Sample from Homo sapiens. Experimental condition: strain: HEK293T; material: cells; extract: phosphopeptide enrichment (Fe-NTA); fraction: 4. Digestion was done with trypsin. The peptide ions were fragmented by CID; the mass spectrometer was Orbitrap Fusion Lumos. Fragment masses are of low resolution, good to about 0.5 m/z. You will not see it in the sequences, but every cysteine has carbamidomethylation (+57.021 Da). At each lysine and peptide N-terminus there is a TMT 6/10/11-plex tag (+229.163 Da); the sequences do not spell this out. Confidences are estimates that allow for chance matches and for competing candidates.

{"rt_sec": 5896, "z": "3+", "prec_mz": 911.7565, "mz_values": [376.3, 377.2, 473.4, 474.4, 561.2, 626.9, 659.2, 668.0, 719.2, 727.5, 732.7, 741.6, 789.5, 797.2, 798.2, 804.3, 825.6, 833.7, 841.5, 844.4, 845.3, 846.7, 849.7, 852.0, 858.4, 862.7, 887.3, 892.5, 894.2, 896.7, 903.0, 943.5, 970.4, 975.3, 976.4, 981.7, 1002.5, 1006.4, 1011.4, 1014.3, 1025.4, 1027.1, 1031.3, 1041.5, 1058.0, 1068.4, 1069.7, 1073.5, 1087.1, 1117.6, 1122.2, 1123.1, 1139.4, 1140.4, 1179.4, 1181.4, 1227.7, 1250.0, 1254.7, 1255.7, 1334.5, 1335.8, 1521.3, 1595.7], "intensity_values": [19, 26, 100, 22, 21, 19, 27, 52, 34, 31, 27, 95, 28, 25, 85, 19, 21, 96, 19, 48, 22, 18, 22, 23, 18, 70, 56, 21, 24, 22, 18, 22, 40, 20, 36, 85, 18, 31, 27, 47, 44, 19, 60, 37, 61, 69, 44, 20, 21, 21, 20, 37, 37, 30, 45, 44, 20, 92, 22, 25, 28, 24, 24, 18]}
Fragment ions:
- 377.2: y3
- 561.2: y5
- 844.4: y8
- 1011.4: y9
- 1068.4: y10
- 626.9: y12++
- 976.4: b6
- 1334.5: b9
- 798.2: b11++
- 833.7: b12++
- 1087.1: b17++
- 1179.4: b19++
- 970.4: y10-H3PO4
- 887.3: y17-H3PO4++
- 896.7: b14-H3PO4++
- 1002.5: b16-H3PO4++
- 1073.5: b18-H3PO4++
- 1227.7: b20-H2O++
- 1139.4: y11 or y20++
- 845.3: y8 iso1
Assignment: ILEYNNENDFLAGS[Phospho]PDAAIDSR, probability 0.90
Mods: phosphorylation on S14
Elemental formula: C112[13C]4H179N29[15N]O44P
Calculated monoisotopic mass: 2732.2534 Da
Precursor error: -2.1 ppm
Explained intensity: 33%
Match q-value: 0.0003
From protein: RNA-binding protein MEX3A (MEX3A, A1L020)
Location: 295-316
Order taken from the database: I1-N6, E7-D9, P15-A17, A18-I19, D20-R22